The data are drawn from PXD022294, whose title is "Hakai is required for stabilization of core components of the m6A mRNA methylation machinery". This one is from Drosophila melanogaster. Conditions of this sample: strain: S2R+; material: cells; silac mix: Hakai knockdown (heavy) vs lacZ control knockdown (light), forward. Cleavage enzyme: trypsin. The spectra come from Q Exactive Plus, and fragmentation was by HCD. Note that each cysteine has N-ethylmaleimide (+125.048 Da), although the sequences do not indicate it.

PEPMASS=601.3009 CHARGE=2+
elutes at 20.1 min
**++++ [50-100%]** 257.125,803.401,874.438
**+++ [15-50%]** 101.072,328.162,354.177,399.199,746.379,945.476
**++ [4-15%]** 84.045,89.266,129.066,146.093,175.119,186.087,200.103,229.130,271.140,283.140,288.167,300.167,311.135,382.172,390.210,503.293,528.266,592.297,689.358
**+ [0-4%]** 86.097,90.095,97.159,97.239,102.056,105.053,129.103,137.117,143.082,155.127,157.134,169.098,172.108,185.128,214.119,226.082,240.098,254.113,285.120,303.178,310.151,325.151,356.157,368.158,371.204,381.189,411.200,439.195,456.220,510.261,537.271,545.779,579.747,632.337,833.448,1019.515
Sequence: AGQAAGGGELSQR
How sure: 99%
Modifications: none | Chemical formula: C47H80N18O19 | Mass error: +2.1 ppm | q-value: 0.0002 | Source protein: Dymeclin (CG8230, Q7KNA0) | Location: 292-304 | Species: Drosophila melanogaster | Neutral mass: 1200.587 Da
Peak labels: 803.401: y8+; 874.438: y9+; 257.125: b3+; 945.476: y10+; 101.072: a2+; 328.162: b4+; 746.379: y7+; 399.199: b5+; 129.066: b2+; 382.172: b5-NH3+; 528.266: y11-H2O++; 390.210: y3+; 689.358: y6+; 186.087: int GQ; 592.297: p-H2O++; 84.045: immonium E-H2O; 175.119: y1+; 300.167: a4+; 229.130: a3+; 503.293: y4+; 311.135: b4-NH3+; 271.140: int QAA; 200.103: int QA; 439.195: b6-NH3+; 371.204: a5+; 143.082: int AA; 86.097: immonium L/I; 456.220: b6+; 632.337: y5+; 303.178: y2+; 172.108: int QA-CO; 310.151: b4-H2O+; 102.056: immonium E; 381.189: b5-H2O+; 537.271: y11++; 240.098: b3-NH3+